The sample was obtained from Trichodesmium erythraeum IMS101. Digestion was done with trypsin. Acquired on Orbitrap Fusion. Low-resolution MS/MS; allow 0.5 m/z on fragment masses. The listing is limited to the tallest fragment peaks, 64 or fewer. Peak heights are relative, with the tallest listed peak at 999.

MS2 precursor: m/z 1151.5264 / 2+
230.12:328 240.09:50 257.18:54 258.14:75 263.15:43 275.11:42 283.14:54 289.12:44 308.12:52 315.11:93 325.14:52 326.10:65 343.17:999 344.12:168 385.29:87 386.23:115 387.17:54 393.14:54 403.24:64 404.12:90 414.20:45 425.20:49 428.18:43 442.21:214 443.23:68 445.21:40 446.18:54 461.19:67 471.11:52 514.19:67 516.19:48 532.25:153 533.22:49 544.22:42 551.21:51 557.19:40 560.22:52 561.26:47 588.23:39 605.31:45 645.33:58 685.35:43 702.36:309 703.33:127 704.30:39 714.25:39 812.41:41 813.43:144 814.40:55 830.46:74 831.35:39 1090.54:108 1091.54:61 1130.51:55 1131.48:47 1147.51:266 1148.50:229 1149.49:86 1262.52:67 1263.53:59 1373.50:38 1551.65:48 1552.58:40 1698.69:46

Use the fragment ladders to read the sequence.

For the precursor at m/z 1151.5264 in charge state 2+, the neutral mass is 2301.038 Da.

In the y series, reading runs from the C-terminus and begins at water plus a proton (19.018):
y2 275.11: +256.09 = tentatively K/Q + K/Q
y3 403.24: +128.13 = K/Q
y4 532.25: +129.01 = E
y5 645.33: +113.08 = L/I
y6 702.36: +57.03 = G
y7 830.46: +128.10 = K/Q
y9 1090.54: +260.08 = a gap consistent with E + M, or F + L/I, or L/I + M(+15.99), or P + Y
y10 1147.51: +56.97 = G
y11 1262.52: +115.01 = D
Gap between the last y ion and the whole peptide (MH+): 1039.53 = an unassigned stretch

Stepping through the b ions from the N-terminus, beginning from a proton (1.007):
b2 230.12: +229.11 = a gap consistent with D + N, or K/Q + T
b3 343.17: +113.05 = L/I
b4 442.21: +99.04 = V
b5 605.31: +163.10 = Y

b 605.31 plus y 1262.52 differs from the neutral mass plus two protons by 435.22 = an unassigned stretch

The steps fix [gap 229.11]LVY[gap 435.22]DG[gap 260.08](K/Q)GLE(K/Q)[gap 256.09], where a mass stands for residues that they leave open. L is written for L/I.

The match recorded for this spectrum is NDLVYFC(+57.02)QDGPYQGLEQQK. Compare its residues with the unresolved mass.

- ND: calculated 229.070, observed 229.11
- FC(+57.02)Q: calculated 435.158, observed 435.22
- PY: calculated 260.116, observed 260.08
- QK: calculated 256.154, observed 256.09
Peptide mass: 2301.037 Da (calculated).

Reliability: confident
Peak annotations: b2 230.12; y2-H2O 257.18; y2-NH3 258.14; y2 275.11; a3 315.11; b3-H2O 325.14; b3-NH3 326.10; b3 343.17; y3-H2O 385.29; y3-NH3 386.23; y3 403.24; a4 414.20; b4-NH3 425.20; b4 442.21; b4 13C 443.23; y4-H2O 514.19; y4 532.25; y4 13C 533.22; b5-NH3 588.23; b5 605.31; y5 645.33; y6-NH3 685.35; y6 702.36; y6 13C 703.33; y7-H2O 812.41; y7-NH3 813.43; y7-NH3 13C 814.40; y7 830.46; y7 13C 831.35; y9 1090.54; y9 13C 1091.54; y10-NH3 1130.51; y10-NH3 13C 1131.48; y10 1147.51; y10 13C 1148.50; y11 1262.52; y11 13C 1263.53